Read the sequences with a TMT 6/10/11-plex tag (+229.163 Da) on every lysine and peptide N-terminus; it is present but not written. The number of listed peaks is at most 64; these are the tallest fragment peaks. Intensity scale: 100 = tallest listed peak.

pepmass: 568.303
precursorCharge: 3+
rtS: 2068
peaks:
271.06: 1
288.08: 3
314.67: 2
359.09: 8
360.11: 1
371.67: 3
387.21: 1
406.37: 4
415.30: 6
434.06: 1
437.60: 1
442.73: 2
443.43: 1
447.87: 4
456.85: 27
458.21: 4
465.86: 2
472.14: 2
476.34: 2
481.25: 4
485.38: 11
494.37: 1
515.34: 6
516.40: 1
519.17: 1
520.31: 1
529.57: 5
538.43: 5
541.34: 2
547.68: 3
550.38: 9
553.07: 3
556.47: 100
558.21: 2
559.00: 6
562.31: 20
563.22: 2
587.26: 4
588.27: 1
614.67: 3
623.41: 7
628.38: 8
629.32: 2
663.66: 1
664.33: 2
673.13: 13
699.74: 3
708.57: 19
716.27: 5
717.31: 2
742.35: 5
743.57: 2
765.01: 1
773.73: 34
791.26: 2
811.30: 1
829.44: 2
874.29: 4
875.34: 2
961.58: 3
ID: TALINSTGEE[-18.0106]VAMR, long shot; else TALINST[-18.0106]GEEVAMR, long shot
Observed mass: 1701.887 Da
Annotated peaks (first sequence):
m/z 288.08: y2-H2O
m/z 359.09: y3-H2O or y6^2+
m/z 456.85: b7-H2O^2+
m/z 458.21: y4-H2O
m/z 465.86: b7^2+
m/z 481.25: y9^2+
m/z 485.38: b8-H2O^2+
m/z 515.34: b3
m/z 516.40: b3 13C
m/z 538.43: y10^2+
m/z 559.00: b9^2+
m/z 562.31: prec-H2O^3+
m/z 587.26: y5
m/z 588.27: y5 13C
m/z 628.38: b4
m/z 629.32: b4 13C
m/z 716.27: y6
m/z 717.31: y6 13C
m/z 742.35: b5
m/z 874.29: y8
m/z 875.34: y8 13C

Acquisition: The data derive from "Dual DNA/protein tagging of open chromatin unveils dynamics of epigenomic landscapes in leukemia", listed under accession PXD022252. The sample analysed here came from Homo sapiens. Sample details: material: nuclear lysate; extract: streptavidin enrichment of biotin-tagged chromatin proteins. The proteins underwent trypsin digestion. For these measurements the instrument was LTQ Orbitrap and fragmentation was done by CID. Fragments were measured at unit resolution, so match them within 0.5 m/z.